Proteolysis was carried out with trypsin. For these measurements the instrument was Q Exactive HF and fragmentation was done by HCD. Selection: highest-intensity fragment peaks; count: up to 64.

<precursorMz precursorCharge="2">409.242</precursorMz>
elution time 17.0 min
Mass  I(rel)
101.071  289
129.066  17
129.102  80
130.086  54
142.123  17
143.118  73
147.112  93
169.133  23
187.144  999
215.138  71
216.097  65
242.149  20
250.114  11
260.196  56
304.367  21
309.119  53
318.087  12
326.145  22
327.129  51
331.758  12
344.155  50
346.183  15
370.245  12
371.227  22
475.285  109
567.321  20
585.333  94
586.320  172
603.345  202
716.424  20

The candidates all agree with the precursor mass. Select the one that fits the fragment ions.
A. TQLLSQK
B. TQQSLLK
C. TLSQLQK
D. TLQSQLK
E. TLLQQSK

TLQSQLK (D).

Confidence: 0.98
Assigned peaks:
- y1, 147.11
- y2, 260.20
- y4, 475.29
- y5, 603.35
- y6, 716.42
- b2, 215.14
- y1-H2O, 129.10
- y1-NH3, 130.09
- y3-H2O, 370.25
- y3-NH3, 371.23
- y5-H2O, 585.33
- y5-NH3, 586.32
- a2, 187.14
- int(QS), 216.10
- int(LQ), 242.15
- int(QSQ-H2O), 326.15
- int(QSQ), 344.16
- Imm-Q, 101.07